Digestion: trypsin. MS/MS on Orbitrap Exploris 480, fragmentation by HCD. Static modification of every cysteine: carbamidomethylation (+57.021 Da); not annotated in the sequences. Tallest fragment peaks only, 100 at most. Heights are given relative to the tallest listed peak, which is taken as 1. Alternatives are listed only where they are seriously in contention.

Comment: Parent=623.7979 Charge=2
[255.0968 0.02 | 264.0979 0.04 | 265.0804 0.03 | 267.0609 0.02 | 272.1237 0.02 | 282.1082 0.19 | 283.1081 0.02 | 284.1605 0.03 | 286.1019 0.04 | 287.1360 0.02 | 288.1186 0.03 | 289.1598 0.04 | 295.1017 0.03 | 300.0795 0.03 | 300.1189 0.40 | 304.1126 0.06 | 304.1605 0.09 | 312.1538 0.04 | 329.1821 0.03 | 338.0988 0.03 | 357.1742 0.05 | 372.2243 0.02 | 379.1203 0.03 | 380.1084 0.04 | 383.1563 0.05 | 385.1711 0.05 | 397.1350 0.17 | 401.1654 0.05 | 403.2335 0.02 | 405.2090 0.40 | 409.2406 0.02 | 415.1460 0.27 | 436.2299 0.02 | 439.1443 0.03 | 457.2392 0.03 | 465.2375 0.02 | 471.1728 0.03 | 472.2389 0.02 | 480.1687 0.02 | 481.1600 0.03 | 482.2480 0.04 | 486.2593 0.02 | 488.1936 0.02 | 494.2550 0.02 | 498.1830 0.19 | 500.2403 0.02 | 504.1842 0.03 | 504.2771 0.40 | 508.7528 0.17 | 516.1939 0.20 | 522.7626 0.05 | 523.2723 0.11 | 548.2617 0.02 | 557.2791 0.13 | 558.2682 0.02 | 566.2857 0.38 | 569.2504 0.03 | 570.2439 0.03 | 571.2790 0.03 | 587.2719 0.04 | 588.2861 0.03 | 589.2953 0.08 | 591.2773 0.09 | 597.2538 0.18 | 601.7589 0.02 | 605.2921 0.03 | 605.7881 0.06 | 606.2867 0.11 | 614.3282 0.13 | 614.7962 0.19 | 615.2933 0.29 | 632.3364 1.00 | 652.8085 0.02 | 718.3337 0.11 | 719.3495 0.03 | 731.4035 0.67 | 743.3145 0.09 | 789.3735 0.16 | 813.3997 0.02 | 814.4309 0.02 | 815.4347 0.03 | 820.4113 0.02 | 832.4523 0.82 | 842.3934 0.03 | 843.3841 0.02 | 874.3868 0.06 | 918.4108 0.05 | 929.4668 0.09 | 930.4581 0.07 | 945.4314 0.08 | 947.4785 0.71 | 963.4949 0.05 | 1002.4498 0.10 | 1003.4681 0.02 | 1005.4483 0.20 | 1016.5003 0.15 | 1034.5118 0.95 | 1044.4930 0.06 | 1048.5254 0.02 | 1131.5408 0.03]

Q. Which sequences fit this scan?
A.
#1 DPSDTVQVTER, probability 0.99

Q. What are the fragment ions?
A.
* 632.34 = y5
* 1034.51 = y9
* 832.45 = y7
* 947.48 = y8
* 731.40 = y6
* 504.28 = y4
* 405.21 = y3
* 300.12 = b3
* 566.29 = y10(2+)
* 615.29 = precursor-H2O(2+) 13C
* 415.15 = b4
* 516.19 = b5
* 614.80 = precursor-H2O(2+)
* 282.11 = b3-H2O
* 498.18 = b5-H2O
* 597.25 = b6-H2O
* 508.75 = y9-H2O(2+)
* 397.14 = b4-H2O
* 1016.50 = y9-H2O
* 557.28 = y10-H2O(2+)
* 614.33 = y5-H2O
* 304.16 = y2
* 929.47 = y8-H2O
* 743.31 = b7
* 930.46 = y8-NH3
* 304.11 = internal-SDT
* 401.17 = internal-PSDT
* 286.10 = internal-SDT-H2O
* 329.18 = internal-TVQ
* 842.39 = b8
* 272.12 = a3
* 465.24 = y8-H2O(2+)
* 287.14 = y2-NH3

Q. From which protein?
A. Fused isobutyryl-CoA mutase (icmF, A0A7Y4MQV6), residues 491 to 501.

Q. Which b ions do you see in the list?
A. b3, b4, b5, b7 and b8.

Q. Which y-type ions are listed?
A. y2, y3, y4, y5, y6, y7, y8, y9 and y10.

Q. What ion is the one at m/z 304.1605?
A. The signal at m/z 304.1605 is annotated y2: the last 2 residues (ER), charge 1+.